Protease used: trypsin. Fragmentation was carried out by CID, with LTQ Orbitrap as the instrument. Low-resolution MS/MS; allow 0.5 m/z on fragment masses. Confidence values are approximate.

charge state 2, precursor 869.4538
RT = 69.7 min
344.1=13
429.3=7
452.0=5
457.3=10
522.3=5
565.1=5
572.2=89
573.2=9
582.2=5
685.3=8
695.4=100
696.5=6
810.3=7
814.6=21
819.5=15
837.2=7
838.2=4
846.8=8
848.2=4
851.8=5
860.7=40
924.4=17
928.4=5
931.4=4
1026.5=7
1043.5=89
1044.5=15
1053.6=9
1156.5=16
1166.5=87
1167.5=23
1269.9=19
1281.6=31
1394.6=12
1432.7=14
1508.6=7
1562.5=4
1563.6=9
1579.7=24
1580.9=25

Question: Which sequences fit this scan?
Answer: [TMT6plex]-NLDLENDILYMR
Confidence in the match: very strong

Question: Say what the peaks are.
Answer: 344.1 is b(1); 429.3 is a(2); 452.0 is y(3)-17; 457.3 is b(2); 565.1 is y(4)-17; 572.2 is b(3); 573.2 is b(3) isotope; 582.2 is y(4); 685.3 is b(4); 695.4 is y(5); 696.5 is y(5) isotope; 810.3 is y(6); 814.6 is b(5); 860.7 is precursor-18^2; 924.4 is y(7); 928.4 is b(6); 1026.5 is b(7)-17; 1043.5 is b(7); 1044.5 is b(7) isotope; 1053.6 is y(8); 1156.5 is b(8); 1166.5 is y(9); 1167.5 is y(9) isotope; 1269.9 is b(9); 1281.6 is y(10); 1394.6 is y(11); 1432.7 is b(10); 1563.6 is b(11)

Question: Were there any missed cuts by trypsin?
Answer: None were missed.

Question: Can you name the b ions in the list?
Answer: b1, b2, b3, b4, b5, b6, b7, b8, b9, b10 and b11.